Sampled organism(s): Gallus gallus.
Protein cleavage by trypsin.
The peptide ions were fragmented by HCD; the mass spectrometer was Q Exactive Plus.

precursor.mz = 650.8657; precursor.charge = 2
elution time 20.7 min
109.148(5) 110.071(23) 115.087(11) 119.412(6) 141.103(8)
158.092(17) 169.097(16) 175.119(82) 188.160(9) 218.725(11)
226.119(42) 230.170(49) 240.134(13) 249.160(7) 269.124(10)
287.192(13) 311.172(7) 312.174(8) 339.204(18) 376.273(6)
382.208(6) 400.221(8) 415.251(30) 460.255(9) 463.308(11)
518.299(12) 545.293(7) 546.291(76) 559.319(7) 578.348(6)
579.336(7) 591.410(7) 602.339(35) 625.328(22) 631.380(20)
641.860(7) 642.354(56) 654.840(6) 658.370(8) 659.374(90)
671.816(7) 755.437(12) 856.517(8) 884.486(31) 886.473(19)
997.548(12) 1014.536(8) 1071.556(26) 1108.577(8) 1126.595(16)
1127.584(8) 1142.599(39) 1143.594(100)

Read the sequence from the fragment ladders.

The precursor appears at m/z 650.8657 with charge 2+; its neutral mass is 1299.717 Da.

The y-ion series, read from the C-terminus, with a start of 19.018 (water plus a proton):
y1 175.119: +156.101 = R
y ion 545.293: +370.174 = a gap, not read here
y ion 642.354: +97.061 = P
y ion 755.437: +113.083 = L/I
y ion 886.473: +131.036 = M
y ion 1014.536: +128.063 = Q
Going from the last y ion to the whole peptide (MH+): 286.19 = G with the terminal +229.16

The b-ion series, read from the N-terminus, with a start of 1.007 (one proton):
b1 287.192: +286.185 = G with the terminal +229.16
b2 415.251: +128.059 = Q
b3 546.291: +131.040 = M
b4 659.374: +113.083 = L/I
b6 884.486: +225.112 = tentatively P + Q, order unknown
b8 1126.595: +242.109 = tentatively E + L/I, or N + Q, order unknown
The whole peptide (MH+ - H2O) lies 156.12 above the last b ion, matching R

b 884.486 plus y 545.293 differs from the neutral mass plus two protons by 128.05 = Q

From these steps alone: (tmt)-GQMLPQ(242.109 Da)R. Any L could be I.

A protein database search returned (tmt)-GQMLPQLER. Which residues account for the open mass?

242.109 Da is LE, whose residues add up to 242.127.
Whole peptide: calculated 1299.717 Da, measured 1299.717.

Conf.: 99%
Labelled peaks: 158.09 y1-NH3; 175.12 y1; 226.12 PQ internal; 230.17 intact tag; 287.19 b1; 339.20 LPQ internal; 400.22 y3-NH3; 415.25 b2; 518.30 a3; 545.29 y4; 546.29 b3; 625.33 y5-NH3; 631.38 a4; 641.86 precursor-H2O^2+; 642.35 y5; 659.37 b4; 755.44 y6; 884.49 b6; 886.47 y7; 1014.54 y8; 1126.60 b8